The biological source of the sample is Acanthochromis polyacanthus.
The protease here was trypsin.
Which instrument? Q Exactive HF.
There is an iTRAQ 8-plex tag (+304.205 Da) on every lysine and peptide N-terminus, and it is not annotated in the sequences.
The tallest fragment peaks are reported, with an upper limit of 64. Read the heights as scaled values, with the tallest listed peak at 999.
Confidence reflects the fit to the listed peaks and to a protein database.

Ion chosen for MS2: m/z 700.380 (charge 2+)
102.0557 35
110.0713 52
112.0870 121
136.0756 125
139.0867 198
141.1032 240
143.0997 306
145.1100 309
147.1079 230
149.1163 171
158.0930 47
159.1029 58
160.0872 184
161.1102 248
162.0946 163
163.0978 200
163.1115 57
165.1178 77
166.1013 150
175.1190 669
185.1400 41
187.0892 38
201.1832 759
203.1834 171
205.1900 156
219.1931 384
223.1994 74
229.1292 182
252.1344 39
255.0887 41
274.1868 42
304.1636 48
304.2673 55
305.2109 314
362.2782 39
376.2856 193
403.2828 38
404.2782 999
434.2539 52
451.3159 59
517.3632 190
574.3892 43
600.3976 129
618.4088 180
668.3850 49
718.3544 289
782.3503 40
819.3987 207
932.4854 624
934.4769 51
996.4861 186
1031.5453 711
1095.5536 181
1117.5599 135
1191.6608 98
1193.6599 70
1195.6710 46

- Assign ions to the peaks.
  y1 at 175.1190, y2 at 304.1636, y6 at 782.3503, y8 at 996.4861, b1 at 404.2782, b2 at 517.3632, b3 at 618.4088, y1-17 at 158.0930, y6-64 at 718.3544, y7-64 at 819.3987, y8-64 at 932.4854, b3-18 at 600.3976, a1 at 376.2856, precursor-64^2+ at 668.3850, imm. E at 102.0557, imm. R-17 at 112.0870, imm. Y at 136.0756, tag ion at 305.2109

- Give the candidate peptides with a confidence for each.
  VLTPAM[+15.9949]YER
Match probability: 99%

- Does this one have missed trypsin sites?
  Missed sites: 0.

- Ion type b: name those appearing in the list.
  b1, b2 and b3.

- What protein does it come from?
  creatine kinase (CKB, A0A3Q1GU17), residues 92 to 100 (shared; other genes: 1).